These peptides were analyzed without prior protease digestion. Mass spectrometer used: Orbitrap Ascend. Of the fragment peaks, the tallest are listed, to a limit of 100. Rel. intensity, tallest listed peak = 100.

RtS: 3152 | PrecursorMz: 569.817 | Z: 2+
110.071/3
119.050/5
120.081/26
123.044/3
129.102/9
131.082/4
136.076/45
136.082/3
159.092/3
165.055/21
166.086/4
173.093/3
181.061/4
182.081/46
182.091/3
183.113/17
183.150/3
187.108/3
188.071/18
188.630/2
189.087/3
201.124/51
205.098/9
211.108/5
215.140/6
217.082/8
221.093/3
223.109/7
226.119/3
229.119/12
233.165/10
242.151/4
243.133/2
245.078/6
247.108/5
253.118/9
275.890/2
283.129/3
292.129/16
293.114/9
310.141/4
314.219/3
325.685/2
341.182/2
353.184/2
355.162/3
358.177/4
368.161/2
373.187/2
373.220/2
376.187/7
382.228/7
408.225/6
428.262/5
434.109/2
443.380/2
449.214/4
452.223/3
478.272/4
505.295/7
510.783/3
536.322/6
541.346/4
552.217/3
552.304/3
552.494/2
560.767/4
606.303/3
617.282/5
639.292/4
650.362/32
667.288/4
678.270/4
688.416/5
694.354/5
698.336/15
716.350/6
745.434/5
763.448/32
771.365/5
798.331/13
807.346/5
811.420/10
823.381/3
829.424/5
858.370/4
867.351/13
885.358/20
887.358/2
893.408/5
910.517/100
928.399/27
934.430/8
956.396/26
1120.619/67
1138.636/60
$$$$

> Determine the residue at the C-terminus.
Phenylalanine, symbol F.

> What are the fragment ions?
* 166.086 = y1 +F
* 223.109 = y2 +G
* 408.225 = y4 +GK
* 536.322 = y5 +K
* 650.362 = y6 +N
* 325.685 = y6^2
* 763.448 = y7 +I
* 382.228 = y7^2
* 910.517 = y8 +F
* 505.295 = y9^2 +V
* 229.119 = b2 +EV
* 376.187 = b3 +F
* 205.098 = y2-H2O
* 211.108 = b2-H2O
* 358.177 = b3-H2O
* 478.272 = b9-H2O^2
* 201.124 = a2
* 1138.636 = parent
* 314.219 = internal KGK
* 428.262 = internal NKGK
* 120.081 = immonium F

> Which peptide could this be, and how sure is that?
- EVFINKGKGF | 0.99